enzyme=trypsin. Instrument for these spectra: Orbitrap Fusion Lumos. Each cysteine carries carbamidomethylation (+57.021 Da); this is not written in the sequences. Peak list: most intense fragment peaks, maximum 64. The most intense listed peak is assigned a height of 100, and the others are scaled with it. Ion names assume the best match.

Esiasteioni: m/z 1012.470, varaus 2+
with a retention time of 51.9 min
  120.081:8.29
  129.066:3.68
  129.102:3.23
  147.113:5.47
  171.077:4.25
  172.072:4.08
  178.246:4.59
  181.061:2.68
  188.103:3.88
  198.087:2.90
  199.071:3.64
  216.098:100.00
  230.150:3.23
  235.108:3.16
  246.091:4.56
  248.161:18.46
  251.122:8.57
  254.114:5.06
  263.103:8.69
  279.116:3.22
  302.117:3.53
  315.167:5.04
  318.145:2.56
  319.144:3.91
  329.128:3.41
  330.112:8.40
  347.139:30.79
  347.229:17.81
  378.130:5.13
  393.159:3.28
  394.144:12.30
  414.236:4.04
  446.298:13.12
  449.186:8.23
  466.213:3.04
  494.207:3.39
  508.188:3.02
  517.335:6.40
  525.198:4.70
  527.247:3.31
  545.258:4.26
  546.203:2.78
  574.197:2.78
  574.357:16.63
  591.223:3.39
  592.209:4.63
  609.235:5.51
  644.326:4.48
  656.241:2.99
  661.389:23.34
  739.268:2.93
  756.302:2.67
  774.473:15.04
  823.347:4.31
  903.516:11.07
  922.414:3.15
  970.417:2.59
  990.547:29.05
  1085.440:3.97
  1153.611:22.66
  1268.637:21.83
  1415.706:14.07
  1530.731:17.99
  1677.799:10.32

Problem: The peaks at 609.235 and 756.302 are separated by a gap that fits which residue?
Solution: gap=147.067; residue=phenylalanine (F); residue mass=147.068

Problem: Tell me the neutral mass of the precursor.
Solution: Computed: 2022.925 Da. Method: (m/z − 1.00728) × 2.

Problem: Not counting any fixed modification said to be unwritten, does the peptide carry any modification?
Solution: Negative.

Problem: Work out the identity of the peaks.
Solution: 147.113 -> y1 +K, 248.161 -> y2 +T, 347.229 -> y3 +V, 446.298 -> y4 +V, 517.335 -> y5 +A, 574.357 -> y6 +G, 661.389 -> y7 +S, 774.473 -> y8 +L, 903.516 -> y9 +E, 990.547 -> y10 +S, 1153.611 -> y11 +Y, 1268.637 -> y12 +D, 1415.706 -> y13 +F, 1530.731 -> y14 +D, 1677.799 -> y15 +F, 216.098 -> b2 +TN, 347.139 -> b3 +M, 494.207 -> b4 +F, 609.235 -> b5 +D, 756.302 -> b6 +F, 129.102 -> y1-H2O, 230.150 -> y2-H2O, 198.087 -> b2-H2O, 199.071 -> b2-NH3, 329.128 -> b3-H2O, 330.112 -> b3-NH3, 591.223 -> b5-H2O, 592.209 -> b5-NH3, 188.103 -> a2, 319.144 -> a3, 466.213 -> a4, 129.066 -> internal GA, 235.108 -> internal FD-CO, 246.091 -> internal NM, 251.122 -> internal MF-CO, 263.103 -> internal FD, 279.116 -> internal MF, 315.167 -> internal SGAV, 378.130 -> internal DFD, 393.159 -> internal NMF, 394.144 -> internal MFD, 508.188 -> internal NMFD, 525.198 -> internal FDFD, 120.081 -> F immonium

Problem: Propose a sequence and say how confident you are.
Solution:
- TNMFDFDYSELSGAVVTK (very high)

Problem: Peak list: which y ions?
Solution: y1, y2, y3, y4, y5, y6, y7, y8, y9, y10, y11, y12, y13, y14 and y15.